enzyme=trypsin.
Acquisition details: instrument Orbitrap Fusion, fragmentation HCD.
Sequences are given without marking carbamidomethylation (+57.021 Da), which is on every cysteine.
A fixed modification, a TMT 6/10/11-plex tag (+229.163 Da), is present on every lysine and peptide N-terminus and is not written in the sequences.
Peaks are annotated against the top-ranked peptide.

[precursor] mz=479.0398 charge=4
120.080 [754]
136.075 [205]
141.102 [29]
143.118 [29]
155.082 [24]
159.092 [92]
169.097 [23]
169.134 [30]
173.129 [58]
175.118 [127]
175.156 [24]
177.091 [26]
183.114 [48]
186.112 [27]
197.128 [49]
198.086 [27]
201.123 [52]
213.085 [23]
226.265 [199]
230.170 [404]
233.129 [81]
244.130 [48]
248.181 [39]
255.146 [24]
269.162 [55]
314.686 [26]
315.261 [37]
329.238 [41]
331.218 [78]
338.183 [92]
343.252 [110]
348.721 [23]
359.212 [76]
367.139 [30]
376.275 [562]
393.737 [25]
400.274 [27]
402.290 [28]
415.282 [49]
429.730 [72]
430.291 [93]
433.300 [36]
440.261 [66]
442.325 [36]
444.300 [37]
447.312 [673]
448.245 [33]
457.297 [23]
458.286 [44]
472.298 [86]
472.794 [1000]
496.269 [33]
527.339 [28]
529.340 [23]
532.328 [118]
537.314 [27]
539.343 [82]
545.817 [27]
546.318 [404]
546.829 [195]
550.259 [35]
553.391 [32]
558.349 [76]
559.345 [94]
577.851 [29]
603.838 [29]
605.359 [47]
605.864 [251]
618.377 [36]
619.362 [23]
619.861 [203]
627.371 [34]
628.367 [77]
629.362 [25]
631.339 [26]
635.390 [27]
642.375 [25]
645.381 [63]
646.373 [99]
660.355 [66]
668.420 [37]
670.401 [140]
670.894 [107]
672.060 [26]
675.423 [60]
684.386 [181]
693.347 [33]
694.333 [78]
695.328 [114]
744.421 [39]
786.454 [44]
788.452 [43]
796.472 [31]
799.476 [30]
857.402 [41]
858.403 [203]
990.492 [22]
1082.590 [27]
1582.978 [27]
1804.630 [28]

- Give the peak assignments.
  376.275  y1+
447.312  y2+
675.423  y4+
359.212  b1+
472.298  b2+
415.282  b3++
472.794  b4++
619.861  b6++
684.386  b7++
331.218  a1+
444.300  a2+
120.080  F immonium
230.170  cleaved tag

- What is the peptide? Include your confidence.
  EIKDFFEVAK - near certain

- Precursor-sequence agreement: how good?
  The theoretical m/z is 479.0392, which gives an error of +1.2 ppm.

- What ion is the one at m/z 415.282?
  m/z: 415.282 | Ion: b3++ | Description: the first 3 residues (EIK), charge 2+

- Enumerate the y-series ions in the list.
  y1, y2 and y4.